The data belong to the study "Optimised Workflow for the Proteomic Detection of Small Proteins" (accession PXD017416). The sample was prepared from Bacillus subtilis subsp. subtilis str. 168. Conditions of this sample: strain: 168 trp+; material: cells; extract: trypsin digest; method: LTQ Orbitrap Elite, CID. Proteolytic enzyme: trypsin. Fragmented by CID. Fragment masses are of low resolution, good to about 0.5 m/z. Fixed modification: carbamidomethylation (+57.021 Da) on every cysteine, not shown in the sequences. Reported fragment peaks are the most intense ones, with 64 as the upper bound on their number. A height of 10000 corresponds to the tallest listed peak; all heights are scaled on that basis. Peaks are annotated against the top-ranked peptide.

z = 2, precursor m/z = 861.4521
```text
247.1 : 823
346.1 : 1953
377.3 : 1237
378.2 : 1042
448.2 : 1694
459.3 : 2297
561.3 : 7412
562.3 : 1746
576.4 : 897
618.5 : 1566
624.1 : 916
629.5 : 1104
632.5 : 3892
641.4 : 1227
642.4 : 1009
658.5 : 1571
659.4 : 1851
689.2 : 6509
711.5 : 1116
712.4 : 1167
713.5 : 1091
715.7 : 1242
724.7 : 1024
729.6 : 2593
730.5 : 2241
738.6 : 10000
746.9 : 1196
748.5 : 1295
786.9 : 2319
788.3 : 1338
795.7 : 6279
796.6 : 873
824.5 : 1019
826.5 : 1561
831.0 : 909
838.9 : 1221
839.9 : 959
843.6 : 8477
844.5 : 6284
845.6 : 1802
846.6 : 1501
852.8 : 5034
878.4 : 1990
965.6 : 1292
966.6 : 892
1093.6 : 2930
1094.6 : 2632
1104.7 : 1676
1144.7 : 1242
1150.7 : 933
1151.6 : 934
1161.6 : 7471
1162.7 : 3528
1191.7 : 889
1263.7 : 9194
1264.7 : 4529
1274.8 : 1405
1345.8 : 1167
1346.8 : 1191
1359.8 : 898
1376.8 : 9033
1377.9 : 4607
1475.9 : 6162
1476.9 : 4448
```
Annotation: 738.6 is b15++, 1263.7 is b13, 1376.8 is b14, 1161.6 is y11, 561.3 is b6, 844.5 is y8, 795.7 is b16++, 1475.9 is b15, 852.8 is parent-H2O++, 1377.9 is b14 13C, 1264.7 is b13 13C, 1476.9 is b15 13C, 632.5 is b13++, 1162.7 is y11 13C, 1093.6 is b11, 459.3 is y4, 878.4 is b9, 346.1 is y3, 845.6 is y8 13C, 562.3 is b6 13C, 448.2 is b5, 1104.7 is y10, 618.5 is b7, 826.5 is y8-H2O, 1274.8 is y12, 965.6 is b10, 377.3 is b4, 1346.8 is y13 13C, 1345.8 is y13, 629.5 is y6, 1150.7 is b12, 1359.8 is b14-NH3, 966.6 is b10 13C, 247.1 is y2
Sequences that fit:
#1 HAPAAIGPYSQGIIVNN: very high, 99%
Mods: none
Elemental formula: C77H120N22O23
Precursor mass error: -0.0 ppm
Matched intensity: 69%
Bond coverage: 12 of 16
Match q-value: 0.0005
Protein's organism: Bacillus subtilis
Cleavage: one end was not made by the enzyme
Order taken from the database: H1-A4, P8-Y9